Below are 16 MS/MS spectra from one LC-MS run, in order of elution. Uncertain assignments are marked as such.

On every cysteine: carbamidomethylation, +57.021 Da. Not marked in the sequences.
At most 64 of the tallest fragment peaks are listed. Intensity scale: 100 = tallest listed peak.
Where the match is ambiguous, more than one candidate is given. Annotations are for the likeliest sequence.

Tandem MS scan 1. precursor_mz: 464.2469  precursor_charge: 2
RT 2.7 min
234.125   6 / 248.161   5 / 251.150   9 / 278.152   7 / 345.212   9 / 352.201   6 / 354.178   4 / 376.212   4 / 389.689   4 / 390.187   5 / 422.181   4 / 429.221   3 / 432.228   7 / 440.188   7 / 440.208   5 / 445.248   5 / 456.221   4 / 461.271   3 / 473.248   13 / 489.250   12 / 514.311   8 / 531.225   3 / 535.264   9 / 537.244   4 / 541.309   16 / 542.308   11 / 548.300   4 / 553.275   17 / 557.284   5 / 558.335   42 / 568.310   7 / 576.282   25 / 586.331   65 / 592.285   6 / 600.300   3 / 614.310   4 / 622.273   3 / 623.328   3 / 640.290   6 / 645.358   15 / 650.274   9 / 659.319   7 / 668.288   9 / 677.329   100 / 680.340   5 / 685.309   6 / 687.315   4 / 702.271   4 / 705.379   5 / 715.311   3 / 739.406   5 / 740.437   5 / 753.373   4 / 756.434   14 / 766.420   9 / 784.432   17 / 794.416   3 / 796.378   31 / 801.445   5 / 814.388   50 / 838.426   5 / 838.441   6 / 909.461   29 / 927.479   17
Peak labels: 278.15 -> y2 +MK, 432.23 -> y4 +GP, 489.25 -> y5 +G, 576.28 -> y6 +S, 677.33 -> y7 +T, 814.39 -> y8 +H, 251.15 -> b2 +IH, 352.20 -> b3 +T, 553.28 -> b6 +SGG, 659.32 -> y7-H2O, 796.38 -> y8-H2O, 535.26 -> b6-H2O, 927.48 -> precursor
Peptide call: IHTSGGPMK (high, 90%)
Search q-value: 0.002

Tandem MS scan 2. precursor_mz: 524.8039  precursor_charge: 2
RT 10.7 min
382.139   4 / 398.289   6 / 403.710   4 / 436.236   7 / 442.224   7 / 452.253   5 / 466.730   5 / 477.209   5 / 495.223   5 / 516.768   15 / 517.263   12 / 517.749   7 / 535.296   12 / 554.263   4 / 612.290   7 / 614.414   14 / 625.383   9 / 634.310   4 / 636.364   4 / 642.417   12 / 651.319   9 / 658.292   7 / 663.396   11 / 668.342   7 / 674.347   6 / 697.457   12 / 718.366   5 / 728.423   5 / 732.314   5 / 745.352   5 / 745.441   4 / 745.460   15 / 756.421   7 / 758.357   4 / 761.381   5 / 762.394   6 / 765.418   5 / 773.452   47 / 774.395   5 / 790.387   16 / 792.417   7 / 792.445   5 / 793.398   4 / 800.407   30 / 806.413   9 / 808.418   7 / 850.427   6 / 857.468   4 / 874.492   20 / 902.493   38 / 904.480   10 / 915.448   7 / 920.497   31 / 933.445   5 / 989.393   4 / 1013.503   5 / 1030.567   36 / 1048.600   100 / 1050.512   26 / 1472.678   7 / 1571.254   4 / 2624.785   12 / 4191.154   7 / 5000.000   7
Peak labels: 554.26 -> y4, 651.32 -> y5 +P, 920.50 -> y7 +LR, 398.29 -> b3 +KLR, 642.42 -> b5 +PF, 773.45 -> b6 +M, 902.49 -> b7 +E, 790.39 -> y6-NH3, 625.38 -> b5-NH3, 756.42 -> b6-NH3, 614.41 -> a5, 745.46 -> a6, 1048.60 -> precursor
Peptide call: KLRPFMEK (high, 95%)
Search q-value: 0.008

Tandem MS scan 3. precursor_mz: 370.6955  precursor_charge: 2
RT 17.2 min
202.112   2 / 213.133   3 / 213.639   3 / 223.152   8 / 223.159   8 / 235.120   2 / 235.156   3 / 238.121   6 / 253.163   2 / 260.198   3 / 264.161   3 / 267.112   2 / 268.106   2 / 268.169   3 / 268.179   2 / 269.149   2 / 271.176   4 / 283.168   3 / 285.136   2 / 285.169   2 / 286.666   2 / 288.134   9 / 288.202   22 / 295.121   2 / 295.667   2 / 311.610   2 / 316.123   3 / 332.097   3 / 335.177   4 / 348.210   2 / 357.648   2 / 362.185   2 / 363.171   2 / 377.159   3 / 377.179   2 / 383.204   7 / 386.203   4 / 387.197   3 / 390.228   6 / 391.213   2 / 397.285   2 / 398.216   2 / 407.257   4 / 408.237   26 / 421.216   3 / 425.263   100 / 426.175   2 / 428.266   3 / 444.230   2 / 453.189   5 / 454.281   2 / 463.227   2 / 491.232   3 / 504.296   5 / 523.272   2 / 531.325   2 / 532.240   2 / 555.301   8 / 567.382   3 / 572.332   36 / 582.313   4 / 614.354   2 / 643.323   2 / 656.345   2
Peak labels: none made
Peptide call: no confident match

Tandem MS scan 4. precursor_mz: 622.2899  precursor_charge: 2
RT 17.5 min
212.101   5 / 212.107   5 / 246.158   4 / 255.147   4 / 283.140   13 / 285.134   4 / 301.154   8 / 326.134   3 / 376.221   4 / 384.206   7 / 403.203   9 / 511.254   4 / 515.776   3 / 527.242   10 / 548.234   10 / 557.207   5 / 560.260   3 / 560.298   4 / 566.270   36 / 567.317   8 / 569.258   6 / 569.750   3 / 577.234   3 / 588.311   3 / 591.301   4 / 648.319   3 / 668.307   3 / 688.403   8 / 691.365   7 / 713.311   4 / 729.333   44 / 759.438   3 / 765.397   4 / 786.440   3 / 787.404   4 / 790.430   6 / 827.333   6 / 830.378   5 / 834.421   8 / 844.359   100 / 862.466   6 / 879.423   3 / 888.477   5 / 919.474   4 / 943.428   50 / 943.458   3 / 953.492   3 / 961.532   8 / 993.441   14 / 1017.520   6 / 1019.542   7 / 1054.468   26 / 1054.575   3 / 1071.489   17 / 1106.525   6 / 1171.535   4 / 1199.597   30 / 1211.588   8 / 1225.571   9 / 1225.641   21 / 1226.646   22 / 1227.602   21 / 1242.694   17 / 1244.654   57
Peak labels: 403.20 -> y3 +NNR, 566.27 -> y4 +Y, 729.33 -> y5 +Y, 844.36 -> y6 +D, 943.43 -> y7 +V, 1071.49 -> y8 +Q, 301.15 -> b3 +ATQ, 827.33 -> y6-NH3, 1054.47 -> y8-NH3, 527.24 -> y8-H2O++, 283.14 -> b3-H2O
Peptide call: ATQVDYYNNR (very high, 99%)
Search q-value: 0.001

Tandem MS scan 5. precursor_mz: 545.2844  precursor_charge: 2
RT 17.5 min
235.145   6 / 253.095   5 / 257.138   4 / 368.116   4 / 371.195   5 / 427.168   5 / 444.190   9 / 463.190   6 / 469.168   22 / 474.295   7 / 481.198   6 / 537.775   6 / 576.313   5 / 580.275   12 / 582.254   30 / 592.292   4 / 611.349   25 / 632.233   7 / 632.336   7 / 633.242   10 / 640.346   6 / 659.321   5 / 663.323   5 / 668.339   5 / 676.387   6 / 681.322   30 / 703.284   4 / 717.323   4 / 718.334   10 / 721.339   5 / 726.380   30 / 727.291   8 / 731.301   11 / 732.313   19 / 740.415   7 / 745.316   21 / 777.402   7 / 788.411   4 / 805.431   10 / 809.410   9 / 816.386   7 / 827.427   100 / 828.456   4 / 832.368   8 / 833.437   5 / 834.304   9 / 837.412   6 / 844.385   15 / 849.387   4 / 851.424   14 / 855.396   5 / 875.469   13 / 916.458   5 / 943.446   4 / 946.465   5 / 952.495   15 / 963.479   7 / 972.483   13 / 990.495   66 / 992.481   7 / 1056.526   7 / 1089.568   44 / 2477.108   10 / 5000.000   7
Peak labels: 474.30 -> y4, 611.35 -> y5 +H, 726.38 -> y6 +D, 827.43 -> y7 +T, 990.50 -> y8 +Y, 731.30 -> b6, 844.39 -> b7 +L, 943.45 -> b8 +V, 809.41 -> y7-H2O, 972.48 -> y8-H2O, 235.15 -> a2, 816.39 -> a7, 469.17 -> internal-TDHD
Peptide call: VYTDHDLVK (very high, 99%)
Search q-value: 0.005

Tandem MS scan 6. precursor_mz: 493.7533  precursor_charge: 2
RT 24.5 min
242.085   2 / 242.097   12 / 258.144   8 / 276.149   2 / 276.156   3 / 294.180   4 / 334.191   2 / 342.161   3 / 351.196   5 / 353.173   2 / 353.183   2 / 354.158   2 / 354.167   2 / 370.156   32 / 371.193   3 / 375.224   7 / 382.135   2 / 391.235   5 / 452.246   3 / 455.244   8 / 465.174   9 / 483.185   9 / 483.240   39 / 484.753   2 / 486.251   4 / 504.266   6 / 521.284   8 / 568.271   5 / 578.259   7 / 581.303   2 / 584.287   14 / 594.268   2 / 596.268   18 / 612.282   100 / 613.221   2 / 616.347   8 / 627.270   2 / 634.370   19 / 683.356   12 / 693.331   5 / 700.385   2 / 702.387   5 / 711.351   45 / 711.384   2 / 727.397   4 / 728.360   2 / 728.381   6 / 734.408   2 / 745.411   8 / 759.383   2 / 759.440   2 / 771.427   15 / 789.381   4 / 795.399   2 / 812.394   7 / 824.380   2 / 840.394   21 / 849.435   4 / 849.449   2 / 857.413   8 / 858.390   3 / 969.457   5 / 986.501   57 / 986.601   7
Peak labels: none made
Peptide call: unidentified

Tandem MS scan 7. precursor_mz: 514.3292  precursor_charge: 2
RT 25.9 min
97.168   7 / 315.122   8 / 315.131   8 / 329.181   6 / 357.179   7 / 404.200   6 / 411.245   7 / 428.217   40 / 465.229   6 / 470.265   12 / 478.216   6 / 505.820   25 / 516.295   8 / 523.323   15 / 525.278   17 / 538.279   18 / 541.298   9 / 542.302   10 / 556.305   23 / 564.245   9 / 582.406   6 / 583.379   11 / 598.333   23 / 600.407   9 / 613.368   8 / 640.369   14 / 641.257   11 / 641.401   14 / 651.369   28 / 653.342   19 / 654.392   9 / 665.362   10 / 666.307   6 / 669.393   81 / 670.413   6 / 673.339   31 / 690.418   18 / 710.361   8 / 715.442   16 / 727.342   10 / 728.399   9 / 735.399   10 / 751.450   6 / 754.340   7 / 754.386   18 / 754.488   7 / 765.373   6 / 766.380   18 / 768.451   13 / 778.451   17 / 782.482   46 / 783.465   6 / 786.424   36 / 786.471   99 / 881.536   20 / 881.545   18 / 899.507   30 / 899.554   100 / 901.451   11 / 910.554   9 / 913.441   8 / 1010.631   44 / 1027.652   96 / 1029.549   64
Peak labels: 600.41 -> y5, 786.47 -> y7 +AD, 899.55 -> y8 +L, 556.31 -> b5, 669.39 -> b6 +I, 782.48 -> b7 +I, 881.55 -> b8 +V, 583.38 -> y5-NH3, 641.40 -> a6, 505.82 -> precursor-NH3++, 1027.65 -> precursor, 315.13 -> internal-ADQ, 357.18 -> internal-DQI, 428.22 -> internal-LADQ
Peptide call: KLADQIIVK (very high, 98%)
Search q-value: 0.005

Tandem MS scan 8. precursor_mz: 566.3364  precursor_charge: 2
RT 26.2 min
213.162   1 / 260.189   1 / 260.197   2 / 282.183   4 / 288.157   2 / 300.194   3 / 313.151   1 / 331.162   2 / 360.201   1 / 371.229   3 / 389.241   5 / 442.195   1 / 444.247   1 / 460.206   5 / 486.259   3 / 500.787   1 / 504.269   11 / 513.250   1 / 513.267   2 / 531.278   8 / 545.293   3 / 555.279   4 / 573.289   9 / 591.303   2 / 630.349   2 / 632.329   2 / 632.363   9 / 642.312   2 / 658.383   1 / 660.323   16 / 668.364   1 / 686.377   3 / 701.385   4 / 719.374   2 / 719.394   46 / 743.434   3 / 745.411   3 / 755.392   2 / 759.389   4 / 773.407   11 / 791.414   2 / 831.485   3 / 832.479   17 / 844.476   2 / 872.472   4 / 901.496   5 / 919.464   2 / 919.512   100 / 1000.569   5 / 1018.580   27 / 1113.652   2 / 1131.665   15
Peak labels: 260.20 -> y2 +LK, 504.27 -> y4 +ED, 632.36 -> y5 +K, 719.39 -> y6 +S, 360.20 -> y6++, 832.48 -> y7 +I, 919.51 -> y8 +S, 213.16 -> b2 +VL, 300.19 -> b3 +S, 872.47 -> b8, 486.26 -> y4-H2O, 701.39 -> y6-H2O, 901.50 -> y8-H2O, 282.18 -> b3-H2O, 844.48 -> a8, 1131.67 -> precursor, 288.16 -> internal-SIS, 460.21 -> internal-SKED
Peptide call: VLSISKEDLK (moderate, 75%) / VLSISKDELK (very low, 15%) / LVSISKEDLK (very low, 5%)
The peaks leave doubt about the order of one residue pair.

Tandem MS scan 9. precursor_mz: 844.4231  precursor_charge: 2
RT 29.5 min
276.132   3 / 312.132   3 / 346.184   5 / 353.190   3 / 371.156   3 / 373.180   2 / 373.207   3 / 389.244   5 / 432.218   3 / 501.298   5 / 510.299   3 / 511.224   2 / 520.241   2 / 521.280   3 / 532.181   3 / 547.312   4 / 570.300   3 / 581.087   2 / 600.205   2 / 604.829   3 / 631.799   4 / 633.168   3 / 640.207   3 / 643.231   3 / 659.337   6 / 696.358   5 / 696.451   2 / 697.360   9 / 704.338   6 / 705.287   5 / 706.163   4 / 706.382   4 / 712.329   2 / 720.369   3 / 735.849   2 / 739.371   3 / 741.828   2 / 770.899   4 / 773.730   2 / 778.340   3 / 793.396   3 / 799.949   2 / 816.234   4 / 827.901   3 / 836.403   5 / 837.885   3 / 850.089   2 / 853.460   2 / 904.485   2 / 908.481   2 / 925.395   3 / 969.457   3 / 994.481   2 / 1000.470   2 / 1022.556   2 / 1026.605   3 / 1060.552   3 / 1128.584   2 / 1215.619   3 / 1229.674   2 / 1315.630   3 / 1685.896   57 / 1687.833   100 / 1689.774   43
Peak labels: 373.21 -> y3 +PEK, 696.36 -> y6 +PPE, 1128.58 -> y9 +YLR, 1229.67 -> y10 +T, 1315.63 -> b12, 312.13 -> b4-H2O, 705.29 -> b7-H2O, 1687.83 -> precursor
Peptide call: GANSETYLRPPEPEK (low, 40%)

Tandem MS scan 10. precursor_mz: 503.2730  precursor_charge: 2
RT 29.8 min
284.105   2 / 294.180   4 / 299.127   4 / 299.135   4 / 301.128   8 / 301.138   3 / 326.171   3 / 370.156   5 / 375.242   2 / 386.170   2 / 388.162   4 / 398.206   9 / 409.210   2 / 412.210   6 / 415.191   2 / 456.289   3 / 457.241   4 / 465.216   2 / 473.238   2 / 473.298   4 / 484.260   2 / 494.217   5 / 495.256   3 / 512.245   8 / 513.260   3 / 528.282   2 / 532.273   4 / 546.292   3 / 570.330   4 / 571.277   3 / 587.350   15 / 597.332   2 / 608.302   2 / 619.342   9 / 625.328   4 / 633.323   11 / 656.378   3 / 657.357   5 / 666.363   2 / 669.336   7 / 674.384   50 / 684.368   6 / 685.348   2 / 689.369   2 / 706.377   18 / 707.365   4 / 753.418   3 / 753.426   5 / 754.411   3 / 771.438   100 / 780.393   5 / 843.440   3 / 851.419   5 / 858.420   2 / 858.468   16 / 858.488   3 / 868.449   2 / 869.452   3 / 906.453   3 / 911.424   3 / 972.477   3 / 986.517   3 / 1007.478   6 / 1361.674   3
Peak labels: 587.35 -> y5, 294.18 -> y5++, 674.38 -> y6 +S, 771.44 -> y7 +P, 858.47 -> y8 +S, 456.29 -> y4-NH3, 570.33 -> y5-NH3, 656.38 -> y6-H2O, 657.36 -> y6-NH3, 753.43 -> y7-H2O, 754.41 -> y7-NH3, 299.14 -> internal-PSN, 386.17 -> internal-SPSN, 398.21 -> internal-PSNV, 415.19 -> internal-SNVN, 512.25 -> internal-PSNVN, 625.33 -> internal-PSNVNL
Peptide call: FSPSNVNLK (high, 85%)
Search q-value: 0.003
Probable co-eluting peptide: YHSPIDFK, 2+, precursor 503.75. Ions: 301.13 -> b2, 388.16 -> b3, 409.21 -> y3, 619.34 -> y5, 706.38 -> y6, 843.44 -> y7

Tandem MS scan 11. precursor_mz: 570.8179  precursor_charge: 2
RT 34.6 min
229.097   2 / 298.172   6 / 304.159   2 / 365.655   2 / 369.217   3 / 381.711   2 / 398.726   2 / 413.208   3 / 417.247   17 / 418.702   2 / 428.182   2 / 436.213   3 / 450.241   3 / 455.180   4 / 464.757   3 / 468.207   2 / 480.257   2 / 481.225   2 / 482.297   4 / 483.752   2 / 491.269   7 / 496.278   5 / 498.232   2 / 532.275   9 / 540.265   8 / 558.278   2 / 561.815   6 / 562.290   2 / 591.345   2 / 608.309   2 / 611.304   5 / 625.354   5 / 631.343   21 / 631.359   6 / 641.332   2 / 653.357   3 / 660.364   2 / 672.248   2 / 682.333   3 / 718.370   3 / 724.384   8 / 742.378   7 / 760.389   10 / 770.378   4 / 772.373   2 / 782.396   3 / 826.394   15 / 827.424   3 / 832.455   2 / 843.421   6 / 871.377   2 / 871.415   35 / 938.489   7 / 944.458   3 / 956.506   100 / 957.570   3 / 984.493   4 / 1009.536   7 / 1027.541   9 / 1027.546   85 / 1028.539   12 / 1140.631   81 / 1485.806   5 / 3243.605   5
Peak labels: 417.25 -> y3 +ELR, 532.28 -> y4 +D, 631.34 -> y5 +V, 1027.54 -> y8 +MHK, 724.38 -> b6, 1009.54 -> y8-H2O, 591.35 -> b5-H2O, 418.70 -> b7-NH3++, 561.82 -> precursor-H2O++, 1140.63 -> precursor
Peptide call: LMHKVDELR (high, 85%)
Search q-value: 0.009

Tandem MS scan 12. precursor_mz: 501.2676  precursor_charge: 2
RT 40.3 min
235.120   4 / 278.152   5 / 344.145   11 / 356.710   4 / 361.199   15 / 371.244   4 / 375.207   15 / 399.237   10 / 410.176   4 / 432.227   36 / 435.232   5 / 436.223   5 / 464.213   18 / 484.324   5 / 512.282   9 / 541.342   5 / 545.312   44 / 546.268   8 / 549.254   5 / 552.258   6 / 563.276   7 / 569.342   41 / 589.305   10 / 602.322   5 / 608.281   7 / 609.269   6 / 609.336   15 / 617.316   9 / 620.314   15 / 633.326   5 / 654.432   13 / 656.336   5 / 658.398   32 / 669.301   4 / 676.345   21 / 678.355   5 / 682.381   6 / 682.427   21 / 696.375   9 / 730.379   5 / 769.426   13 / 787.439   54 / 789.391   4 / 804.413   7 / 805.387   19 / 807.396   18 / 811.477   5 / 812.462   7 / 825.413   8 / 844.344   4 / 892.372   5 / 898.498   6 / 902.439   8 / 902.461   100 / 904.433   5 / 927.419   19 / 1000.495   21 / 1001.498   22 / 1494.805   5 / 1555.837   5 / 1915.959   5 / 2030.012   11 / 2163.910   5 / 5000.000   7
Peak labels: 278.15 -> y2 +MK, 375.21 -> y3 +P, 432.23 -> y4 +G, 545.31 -> y5 +L, 658.40 -> y6 +I, 787.44 -> y7 +E, 902.46 -> y8 +D, 344.15 -> b3 +VDE, 769.43 -> y7-H2O
Peptide call: VDEILGPMK (high, 90%)
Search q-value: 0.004

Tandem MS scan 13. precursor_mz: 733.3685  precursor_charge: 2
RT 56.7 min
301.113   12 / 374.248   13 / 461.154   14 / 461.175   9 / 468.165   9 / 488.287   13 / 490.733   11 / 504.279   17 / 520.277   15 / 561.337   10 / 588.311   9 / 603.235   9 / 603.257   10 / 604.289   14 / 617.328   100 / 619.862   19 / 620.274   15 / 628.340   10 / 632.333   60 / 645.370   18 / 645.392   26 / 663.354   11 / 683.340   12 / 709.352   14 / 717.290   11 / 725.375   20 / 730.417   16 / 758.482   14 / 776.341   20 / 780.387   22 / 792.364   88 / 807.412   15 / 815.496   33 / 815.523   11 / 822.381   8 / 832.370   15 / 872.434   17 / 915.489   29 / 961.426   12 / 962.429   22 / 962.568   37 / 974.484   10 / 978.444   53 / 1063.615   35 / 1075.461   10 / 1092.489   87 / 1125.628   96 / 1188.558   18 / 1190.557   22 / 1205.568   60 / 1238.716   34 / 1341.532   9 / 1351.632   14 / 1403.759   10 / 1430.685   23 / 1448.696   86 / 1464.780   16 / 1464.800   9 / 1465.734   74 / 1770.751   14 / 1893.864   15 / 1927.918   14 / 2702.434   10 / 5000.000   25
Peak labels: 504.28 -> y4, 632.33 -> y5 +Q, 792.36 -> y6 +C, 978.44 -> y7 +W, 1092.49 -> y8 +N, 1205.57 -> y9 +L, 374.25 -> b3 +FLL, 488.29 -> b4 +N, 961.43 -> y7-NH3, 1075.46 -> y8-NH3, 1188.56 -> y9-NH3, 603.24 -> internal-WCQQ
Peptide call: FLLNWCQQQTK (very high, 99%)
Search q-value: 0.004

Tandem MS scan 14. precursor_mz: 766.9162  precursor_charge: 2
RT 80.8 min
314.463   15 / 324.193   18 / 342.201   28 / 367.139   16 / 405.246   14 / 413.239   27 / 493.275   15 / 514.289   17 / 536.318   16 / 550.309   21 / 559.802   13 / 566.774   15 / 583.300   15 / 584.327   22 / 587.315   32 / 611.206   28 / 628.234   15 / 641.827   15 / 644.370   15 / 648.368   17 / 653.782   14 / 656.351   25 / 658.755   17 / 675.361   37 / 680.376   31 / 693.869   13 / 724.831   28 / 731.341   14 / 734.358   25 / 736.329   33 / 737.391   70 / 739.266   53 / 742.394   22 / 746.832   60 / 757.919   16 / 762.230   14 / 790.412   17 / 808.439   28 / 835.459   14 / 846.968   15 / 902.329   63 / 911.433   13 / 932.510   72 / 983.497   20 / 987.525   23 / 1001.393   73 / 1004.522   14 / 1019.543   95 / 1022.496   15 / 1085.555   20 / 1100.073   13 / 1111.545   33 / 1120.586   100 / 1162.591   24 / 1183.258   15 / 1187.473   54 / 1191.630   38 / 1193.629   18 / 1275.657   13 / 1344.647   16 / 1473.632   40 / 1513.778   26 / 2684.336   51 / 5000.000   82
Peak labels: 835.46 -> y7, 932.51 -> y8 +P, 1019.54 -> y9 +S, 1120.59 -> y10 +T, 1191.63 -> y11 +A, 342.20 -> b3 +DLL, 413.24 -> b4 +A, 514.29 -> b5 +T, 587.32 -> y11-H2O++, 324.19 -> b3-H2O, 757.92 -> precursor-H2O++
Peptide call: DLLATSPDEIAFIK (high, 90%)
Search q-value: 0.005

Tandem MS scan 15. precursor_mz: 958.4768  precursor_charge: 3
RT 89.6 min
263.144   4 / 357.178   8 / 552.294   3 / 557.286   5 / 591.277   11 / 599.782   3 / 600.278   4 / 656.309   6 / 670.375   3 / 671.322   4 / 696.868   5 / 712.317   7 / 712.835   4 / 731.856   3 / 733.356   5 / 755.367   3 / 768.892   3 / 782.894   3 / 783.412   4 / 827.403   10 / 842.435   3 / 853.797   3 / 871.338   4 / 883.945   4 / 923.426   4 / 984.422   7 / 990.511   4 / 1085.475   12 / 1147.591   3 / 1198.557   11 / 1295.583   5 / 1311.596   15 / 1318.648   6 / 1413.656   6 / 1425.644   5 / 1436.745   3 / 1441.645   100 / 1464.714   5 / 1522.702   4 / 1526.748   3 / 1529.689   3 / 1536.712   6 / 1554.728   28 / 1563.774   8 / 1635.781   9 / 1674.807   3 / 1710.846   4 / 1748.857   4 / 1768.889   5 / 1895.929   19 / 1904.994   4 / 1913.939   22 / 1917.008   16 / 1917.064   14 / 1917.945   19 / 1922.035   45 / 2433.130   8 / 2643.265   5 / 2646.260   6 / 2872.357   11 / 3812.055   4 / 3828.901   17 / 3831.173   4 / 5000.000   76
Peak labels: 1311.60 -> y11, 656.31 -> y11++, 1425.64 -> y12 +N, 712.32 -> b6, 1198.56 -> b22++
Peptide call: (pyro)-QQHTAYILQPPSTNSSNTSSRNRM(ox)R (very low, 20%) / QLKNPTYIFVDEYHSVYVVDSSNR (very low, 5%)
The evidence is split between these peptides.

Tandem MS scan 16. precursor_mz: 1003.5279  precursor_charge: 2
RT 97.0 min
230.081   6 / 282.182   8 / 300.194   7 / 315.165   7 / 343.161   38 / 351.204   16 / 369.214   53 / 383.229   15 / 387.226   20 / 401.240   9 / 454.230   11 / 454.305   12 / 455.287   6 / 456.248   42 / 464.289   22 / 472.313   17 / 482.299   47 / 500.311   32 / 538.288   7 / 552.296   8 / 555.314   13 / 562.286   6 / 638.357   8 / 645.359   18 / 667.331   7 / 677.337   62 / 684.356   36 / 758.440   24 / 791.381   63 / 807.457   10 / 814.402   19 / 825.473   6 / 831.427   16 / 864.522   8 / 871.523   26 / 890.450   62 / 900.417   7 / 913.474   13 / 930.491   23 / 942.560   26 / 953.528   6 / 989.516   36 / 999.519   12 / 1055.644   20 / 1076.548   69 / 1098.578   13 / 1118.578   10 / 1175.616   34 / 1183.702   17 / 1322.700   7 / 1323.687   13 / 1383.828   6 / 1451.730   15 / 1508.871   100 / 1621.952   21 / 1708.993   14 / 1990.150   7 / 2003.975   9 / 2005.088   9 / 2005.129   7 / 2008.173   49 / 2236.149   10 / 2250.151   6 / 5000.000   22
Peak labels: 230.08 -> b2 +DN, 343.16 -> b3 +L, 456.25 -> b4 +L, 555.31 -> b5 +V, 684.36 -> b6 +E, 831.43 -> b7 +F, 930.49 -> b8 +V, 538.29 -> b5-NH3, 667.33 -> b6-NH3, 814.40 -> b7-NH3, 913.47 -> b8-NH3, 999.52 -> b9-H2O, 1098.58 -> b10-H2O, 315.17 -> a3
Peptide call: DNLLVEFVSVVNPKYNR (high, 85%)
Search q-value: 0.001

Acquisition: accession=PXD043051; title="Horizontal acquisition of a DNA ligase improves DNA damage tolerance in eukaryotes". Sample from Adineta vaga. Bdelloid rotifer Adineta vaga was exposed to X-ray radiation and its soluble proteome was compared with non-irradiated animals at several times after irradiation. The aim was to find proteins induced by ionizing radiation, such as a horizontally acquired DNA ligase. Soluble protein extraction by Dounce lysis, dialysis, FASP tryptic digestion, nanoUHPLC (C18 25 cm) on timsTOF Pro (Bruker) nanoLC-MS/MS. Proteolysis was carried out with trypsin. Tandem mass spectra were obtained on timsTOF Pro.